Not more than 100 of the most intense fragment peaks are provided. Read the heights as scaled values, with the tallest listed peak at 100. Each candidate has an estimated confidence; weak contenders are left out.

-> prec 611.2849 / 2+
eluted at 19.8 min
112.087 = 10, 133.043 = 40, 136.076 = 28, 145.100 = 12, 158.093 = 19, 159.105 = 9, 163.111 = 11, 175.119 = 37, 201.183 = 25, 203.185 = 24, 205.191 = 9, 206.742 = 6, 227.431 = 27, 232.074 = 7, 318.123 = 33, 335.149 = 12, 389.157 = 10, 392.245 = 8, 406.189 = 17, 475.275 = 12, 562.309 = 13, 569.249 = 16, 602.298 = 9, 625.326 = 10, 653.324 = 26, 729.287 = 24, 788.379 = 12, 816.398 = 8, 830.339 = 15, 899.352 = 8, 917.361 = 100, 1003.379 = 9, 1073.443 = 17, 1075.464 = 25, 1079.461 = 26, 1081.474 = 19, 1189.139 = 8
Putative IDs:
  [+304.2054]-STC[+57.0215]YAC[+57.0215]R: 99%
Mods: an iTRAQ 8-plex tag on the N-terminus, carbamidomethylation on C3 and carbamidomethylation on C6; Monoisotopic mass: 1220.5585 Da; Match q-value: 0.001; Measured neutral mass: 1220.555 Da; Order taken from the database: none
Labelled peaks:
133.04,immonium C(cam)
175.12,y1
318.12,y2-NH3
136.08,immonium Y
653.32,b3
729.29,y5
158.09,y1-NH3
406.19,y3
569.25,y4
830.34,y6
335.15,y2
475.28,b2-H2O
112.09,immonium R-NH3
625.33,a3
389.16,y3-NH3
392.25,b1
816.40,b4

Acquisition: The specimen is from Capra hircus. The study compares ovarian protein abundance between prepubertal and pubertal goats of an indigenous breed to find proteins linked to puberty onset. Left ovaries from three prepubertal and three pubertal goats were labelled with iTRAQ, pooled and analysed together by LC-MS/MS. Sample details: strain: Anhui white goat; material: ovary; itraq mix: prepubertal and pubertal ovaries. Protease: trypsin. The instrument in this experiment was Q Exactive HF.